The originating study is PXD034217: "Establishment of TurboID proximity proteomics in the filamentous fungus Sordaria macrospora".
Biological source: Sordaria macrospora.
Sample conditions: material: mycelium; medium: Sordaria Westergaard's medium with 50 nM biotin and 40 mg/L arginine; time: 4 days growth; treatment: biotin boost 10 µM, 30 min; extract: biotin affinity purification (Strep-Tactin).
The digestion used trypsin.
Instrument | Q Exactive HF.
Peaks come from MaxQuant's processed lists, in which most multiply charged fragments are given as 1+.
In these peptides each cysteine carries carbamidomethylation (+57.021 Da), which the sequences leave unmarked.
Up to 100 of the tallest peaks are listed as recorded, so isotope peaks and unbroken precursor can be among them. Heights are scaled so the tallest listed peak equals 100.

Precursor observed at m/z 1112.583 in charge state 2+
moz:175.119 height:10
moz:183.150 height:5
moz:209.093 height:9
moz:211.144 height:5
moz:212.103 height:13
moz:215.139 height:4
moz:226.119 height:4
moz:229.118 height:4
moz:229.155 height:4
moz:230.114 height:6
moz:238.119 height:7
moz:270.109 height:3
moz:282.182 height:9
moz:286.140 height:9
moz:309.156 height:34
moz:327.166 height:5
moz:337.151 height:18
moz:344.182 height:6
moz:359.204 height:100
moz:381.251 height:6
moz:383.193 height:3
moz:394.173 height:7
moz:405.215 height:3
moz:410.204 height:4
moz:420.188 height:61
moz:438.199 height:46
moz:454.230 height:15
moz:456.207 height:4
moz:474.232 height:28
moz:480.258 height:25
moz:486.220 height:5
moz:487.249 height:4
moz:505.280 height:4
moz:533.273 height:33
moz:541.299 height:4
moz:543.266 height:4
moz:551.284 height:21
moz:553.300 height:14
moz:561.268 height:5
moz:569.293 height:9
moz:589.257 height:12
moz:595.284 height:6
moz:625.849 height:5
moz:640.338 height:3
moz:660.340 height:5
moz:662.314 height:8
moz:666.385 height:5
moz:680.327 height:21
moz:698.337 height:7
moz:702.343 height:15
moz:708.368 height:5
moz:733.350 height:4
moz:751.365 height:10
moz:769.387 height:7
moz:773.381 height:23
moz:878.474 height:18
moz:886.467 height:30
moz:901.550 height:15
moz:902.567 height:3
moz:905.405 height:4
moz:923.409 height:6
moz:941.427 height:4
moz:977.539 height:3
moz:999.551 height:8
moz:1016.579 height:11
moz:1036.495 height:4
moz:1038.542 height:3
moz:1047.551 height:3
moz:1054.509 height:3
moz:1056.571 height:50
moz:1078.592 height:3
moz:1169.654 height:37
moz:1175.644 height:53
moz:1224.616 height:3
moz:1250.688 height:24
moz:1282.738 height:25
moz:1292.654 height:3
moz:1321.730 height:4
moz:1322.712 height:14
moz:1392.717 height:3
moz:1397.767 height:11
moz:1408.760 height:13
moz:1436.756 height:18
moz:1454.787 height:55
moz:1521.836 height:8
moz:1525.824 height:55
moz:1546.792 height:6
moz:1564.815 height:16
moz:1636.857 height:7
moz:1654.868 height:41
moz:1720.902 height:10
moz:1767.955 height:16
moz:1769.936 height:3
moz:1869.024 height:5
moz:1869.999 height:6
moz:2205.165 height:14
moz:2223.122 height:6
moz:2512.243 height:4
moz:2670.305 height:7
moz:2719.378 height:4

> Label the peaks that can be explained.
* 1175.644 = y_11
* 533.273 = a_6
* 480.258 = y_4
* 878.474 = y_8
* 1436.756 = y_13
* 1564.815 = y_14
* 1322.712 = y_12
* 175.119 = y_1
* 1720.902 = y_16
* 286.140 = b_3
* 1546.792 = y_14-18
* 595.284 = y_5
* 561.268 = b_6
* 660.340 = b_7
* 708.368 = y_6
* 229.118 = b_2
* 977.539 = y_9
* 1078.592 = y_10

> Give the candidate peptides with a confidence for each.
DLGFAGVQNFPTVGLIDGTFR - very strong, 99%

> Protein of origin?
TIM-barrel domain-containing protein (SMACR_01552, A0A8S9A5B7), residues 113 to 133.

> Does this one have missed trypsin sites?
The peptide contains none.